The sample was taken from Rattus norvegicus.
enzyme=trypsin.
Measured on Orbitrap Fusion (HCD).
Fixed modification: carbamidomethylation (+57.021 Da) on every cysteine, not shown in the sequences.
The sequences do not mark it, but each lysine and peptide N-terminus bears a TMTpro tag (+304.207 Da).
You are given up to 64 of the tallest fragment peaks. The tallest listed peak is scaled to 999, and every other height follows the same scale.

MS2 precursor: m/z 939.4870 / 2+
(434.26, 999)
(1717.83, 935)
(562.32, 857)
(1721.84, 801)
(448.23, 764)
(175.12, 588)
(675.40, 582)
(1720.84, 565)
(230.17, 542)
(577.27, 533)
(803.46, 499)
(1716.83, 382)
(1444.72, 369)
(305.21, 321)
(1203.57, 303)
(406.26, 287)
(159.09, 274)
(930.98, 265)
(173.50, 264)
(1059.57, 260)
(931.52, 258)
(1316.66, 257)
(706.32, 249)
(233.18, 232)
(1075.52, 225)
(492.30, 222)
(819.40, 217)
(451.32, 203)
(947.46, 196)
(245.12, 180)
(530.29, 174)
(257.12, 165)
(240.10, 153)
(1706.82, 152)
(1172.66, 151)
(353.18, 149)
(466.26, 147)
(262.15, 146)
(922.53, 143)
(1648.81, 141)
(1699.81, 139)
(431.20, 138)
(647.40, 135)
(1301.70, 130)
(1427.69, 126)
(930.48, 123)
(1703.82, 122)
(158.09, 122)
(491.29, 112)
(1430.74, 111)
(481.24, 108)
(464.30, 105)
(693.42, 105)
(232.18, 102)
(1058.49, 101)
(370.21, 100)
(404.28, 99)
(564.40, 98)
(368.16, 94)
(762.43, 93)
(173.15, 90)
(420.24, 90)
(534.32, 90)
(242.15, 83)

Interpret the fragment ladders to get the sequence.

Precursor neutral mass is 1876.959 Da (m/z 939.4870, charge state 2+).

Start at 19.018 (water plus a proton) and follow the y series from the C-terminus:
y1 175.12: +156.10 = R
y2 262.15: +87.03 = S
y3 448.23: +186.08 = W
y4 577.27: +129.04 = E
y5 706.32: +129.05 = E
y6 819.40: +113.08 = L/I
y7 947.46: +128.06 = Q
y8 1075.52: +128.06 = Q
y9 1203.57: +128.05 = Q
y10 1316.66: +113.09 = L/I
y11 1444.72: +128.06 = Q
Last y ion to whole peptide (MH+): 433.25 = E with the terminal +304.21

b series, N-terminal end first, starting from the mass of a proton (1.007):
b1 434.26: +433.25 = E with the terminal +304.21
b2 562.32: +128.06 = Q
b3 675.40: +113.08 = L/I
b4 803.46: +128.06 = Q
b5 931.52: +128.06 = Q
b6 1059.57: +128.05 = Q
b7 1172.66: +113.09 = L/I
b8 1301.70: +129.04 = E
b9 1430.74: +129.04 = E
From the final b ion to the whole peptide (MH+ minus water): 429.22 = a gap, left open

Matched peptide: EQLQQQIEEWSR. Calculated mass: 1876.960 Da. These steps cannot tell L from I.

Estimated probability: 99%
Marked peaks: y1-NH3 158.09; Imm-W 159.09; y1 175.12; int(QL) 242.15; y2-NH3 245.12; int(QQ) 257.12; y2 262.15; whole tag 305.21; int(QLQ) 370.21; a1 406.26; y3-NH3 431.20; b1 434.26; y3 448.23; a2 534.32; b2 562.32; y4 577.27; a3 647.40; b3 675.40; y5 706.32; b4 803.46; y6 819.40; precursor-H2O++ 930.48; precursor-NH3++ 930.98; b5 931.52; y7 947.46; y8-NH3 1058.49; b6 1059.57; y8 1075.52; b7 1172.66; y9 1203.57; b8 1301.70; y10 1316.66; y11-NH3 1427.69; b9 1430.74; y11 1444.72